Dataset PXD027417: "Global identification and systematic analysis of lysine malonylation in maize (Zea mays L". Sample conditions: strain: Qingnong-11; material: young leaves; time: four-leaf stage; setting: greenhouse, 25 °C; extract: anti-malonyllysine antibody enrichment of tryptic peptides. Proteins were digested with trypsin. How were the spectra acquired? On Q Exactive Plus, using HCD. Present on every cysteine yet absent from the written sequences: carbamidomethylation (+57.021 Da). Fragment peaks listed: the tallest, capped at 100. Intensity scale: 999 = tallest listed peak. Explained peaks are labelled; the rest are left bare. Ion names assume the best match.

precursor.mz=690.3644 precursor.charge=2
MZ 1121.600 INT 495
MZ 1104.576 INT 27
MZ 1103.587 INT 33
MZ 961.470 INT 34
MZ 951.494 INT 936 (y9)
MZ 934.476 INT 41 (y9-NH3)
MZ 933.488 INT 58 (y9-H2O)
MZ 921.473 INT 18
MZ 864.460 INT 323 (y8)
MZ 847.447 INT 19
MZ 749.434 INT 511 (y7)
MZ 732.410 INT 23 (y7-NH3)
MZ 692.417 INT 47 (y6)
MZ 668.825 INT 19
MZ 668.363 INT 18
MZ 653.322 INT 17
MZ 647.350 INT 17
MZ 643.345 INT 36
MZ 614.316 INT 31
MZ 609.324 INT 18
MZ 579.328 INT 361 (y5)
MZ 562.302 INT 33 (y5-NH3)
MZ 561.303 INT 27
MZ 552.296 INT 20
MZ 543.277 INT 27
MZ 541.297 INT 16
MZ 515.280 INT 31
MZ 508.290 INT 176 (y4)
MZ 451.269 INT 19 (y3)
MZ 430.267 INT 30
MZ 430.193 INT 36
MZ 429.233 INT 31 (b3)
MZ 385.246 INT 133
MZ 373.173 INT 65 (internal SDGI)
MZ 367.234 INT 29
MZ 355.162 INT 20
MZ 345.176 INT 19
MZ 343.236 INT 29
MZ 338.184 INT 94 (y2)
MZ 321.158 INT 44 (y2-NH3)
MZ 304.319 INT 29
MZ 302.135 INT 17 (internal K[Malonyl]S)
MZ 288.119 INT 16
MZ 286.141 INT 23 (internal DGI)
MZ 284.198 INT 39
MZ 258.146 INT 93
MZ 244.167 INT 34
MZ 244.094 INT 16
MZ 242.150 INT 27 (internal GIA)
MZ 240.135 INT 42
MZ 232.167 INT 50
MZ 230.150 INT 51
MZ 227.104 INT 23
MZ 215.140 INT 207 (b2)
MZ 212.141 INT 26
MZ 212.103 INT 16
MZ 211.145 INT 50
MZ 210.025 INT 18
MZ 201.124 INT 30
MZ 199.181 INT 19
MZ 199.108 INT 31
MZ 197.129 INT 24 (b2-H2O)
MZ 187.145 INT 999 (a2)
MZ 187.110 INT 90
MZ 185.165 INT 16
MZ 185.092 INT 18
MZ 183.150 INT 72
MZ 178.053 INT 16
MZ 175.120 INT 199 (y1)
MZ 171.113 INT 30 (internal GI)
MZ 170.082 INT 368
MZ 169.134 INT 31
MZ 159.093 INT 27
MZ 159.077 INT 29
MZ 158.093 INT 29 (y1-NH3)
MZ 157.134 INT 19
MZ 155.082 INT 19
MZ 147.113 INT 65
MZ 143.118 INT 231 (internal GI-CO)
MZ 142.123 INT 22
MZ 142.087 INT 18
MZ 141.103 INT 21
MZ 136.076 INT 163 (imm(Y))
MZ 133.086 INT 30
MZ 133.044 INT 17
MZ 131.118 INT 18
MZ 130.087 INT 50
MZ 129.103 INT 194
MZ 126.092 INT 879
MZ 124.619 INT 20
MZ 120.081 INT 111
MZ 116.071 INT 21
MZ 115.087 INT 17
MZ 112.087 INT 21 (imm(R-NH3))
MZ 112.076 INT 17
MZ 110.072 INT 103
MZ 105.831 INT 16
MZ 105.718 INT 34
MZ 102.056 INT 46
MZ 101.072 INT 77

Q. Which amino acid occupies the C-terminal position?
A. That is arginine (R).

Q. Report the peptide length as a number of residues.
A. It contains 12 residues.

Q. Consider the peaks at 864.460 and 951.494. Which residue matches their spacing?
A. The spacing comes out at 87.034. That corresponds to serine (S), residue mass 87.032.

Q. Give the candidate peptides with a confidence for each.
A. TLK[Malonyl]SDGIAGLYR 99%

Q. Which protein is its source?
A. ADP,ATP carrier protein 1, mitochondrial (ANT1, P04709), residues 245 to 256 (not unique: other genes encoding it, 5).